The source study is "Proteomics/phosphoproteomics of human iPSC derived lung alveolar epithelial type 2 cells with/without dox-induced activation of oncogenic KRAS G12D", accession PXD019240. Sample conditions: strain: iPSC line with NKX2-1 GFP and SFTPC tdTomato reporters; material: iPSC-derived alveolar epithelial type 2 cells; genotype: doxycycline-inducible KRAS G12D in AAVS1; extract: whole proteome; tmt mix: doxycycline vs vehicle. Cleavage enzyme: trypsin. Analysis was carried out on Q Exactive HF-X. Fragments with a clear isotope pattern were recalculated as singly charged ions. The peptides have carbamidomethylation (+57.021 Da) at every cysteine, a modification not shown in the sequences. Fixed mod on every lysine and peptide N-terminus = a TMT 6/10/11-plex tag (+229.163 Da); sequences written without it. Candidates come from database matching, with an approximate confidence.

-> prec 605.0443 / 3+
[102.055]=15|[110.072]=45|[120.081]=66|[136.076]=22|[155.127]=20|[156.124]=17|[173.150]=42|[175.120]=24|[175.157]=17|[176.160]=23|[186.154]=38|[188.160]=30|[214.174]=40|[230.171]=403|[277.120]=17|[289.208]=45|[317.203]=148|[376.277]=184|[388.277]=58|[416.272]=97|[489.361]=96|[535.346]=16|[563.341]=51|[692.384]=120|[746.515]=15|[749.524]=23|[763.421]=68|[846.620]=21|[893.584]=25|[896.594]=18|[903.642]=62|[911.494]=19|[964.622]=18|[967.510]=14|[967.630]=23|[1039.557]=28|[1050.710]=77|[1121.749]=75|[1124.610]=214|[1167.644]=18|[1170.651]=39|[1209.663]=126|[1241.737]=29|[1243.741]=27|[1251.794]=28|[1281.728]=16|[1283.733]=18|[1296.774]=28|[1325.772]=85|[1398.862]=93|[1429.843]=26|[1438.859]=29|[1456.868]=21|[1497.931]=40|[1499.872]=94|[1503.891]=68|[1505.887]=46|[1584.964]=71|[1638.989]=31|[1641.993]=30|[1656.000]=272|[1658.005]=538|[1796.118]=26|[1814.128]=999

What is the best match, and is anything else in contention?
SVFEAFGKIK 0.99

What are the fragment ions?
102.055: imm. E; 120.081: imm. F; 230.171: tag ion; 289.208: a1; 317.203: b1; 376.277: y1; 388.277: a2; 416.272: b2; 489.361: y2; 535.346: a3; 563.341: b3; 692.384: b4; 763.421: b5; 846.620: y3; 903.642: y4; 967.510: b7; 1050.710: y5; 1121.749: y6